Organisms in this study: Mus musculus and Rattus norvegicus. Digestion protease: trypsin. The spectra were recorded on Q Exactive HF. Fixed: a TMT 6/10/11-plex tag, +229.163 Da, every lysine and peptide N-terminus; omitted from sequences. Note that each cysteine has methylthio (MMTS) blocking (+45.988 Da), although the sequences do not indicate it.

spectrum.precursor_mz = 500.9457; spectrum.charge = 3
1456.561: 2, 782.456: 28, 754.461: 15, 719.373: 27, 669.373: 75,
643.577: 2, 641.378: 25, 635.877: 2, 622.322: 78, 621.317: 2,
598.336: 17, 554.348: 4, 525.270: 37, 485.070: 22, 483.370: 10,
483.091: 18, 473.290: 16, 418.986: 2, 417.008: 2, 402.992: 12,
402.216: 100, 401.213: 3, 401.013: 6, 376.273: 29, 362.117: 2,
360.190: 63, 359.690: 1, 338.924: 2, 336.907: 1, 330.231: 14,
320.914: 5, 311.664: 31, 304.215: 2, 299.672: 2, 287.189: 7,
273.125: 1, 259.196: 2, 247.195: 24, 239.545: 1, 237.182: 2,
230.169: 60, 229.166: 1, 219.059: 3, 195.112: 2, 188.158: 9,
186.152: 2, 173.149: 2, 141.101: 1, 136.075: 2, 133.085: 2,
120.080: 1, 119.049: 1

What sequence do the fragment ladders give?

Precursor record: m/z 500.9457 | charge 3+ | neutral mass 1499.815 Da.

Reading from the C-terminal end, the y series starts at water plus a proton (19.018):
y1 376.273: +357.255 = K(+229.16)
y2 525.270: +148.997 = C(+45.99)
y3 622.322: +97.052 = P
y4 719.373: +97.051 = P
Interval from the last y ion to the full peptide (MH+): 781.45 = a gap of unknown composition

The b-ion series, read from the N-terminus, with a start of 1.007 (one proton):
b1 287.189: +286.182 = G with the terminal +229.16
b2 402.216: +115.027 = D
b4 598.336: +196.120 = possibly P + V
b5 669.373: +71.037 = A
b6 782.456: +113.083 = L/I

So far the sequence reads GD{196.120}ALPPCK, with masses in place of the unread parts. I and L are not distinguished.

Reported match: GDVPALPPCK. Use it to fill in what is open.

196.120 = VP (calculated 196.121)
Calculated mass 1499.825 Da; observed 1499.815 Da.

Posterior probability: 99%
Fragment annotation:
| m/z | ion |
|---|---|
| 195.112 | PP internal |
| 230.169 | intact tag |
| 259.196 | a1 |
| 287.189 | b1 |
| 311.664 | y3^2 |
| 360.190 | y4^2 |
| 376.273 | y1 |
| 402.216 | b2 |
| 473.290 | a3 |
| 525.270 | y2 |
| 598.336 | b4 |
| 622.322 | y3 |
| 641.378 | a5 |
| 669.373 | b5 |
| 719.373 | y4 |
| 754.461 | a6 |
| 782.456 | b6 |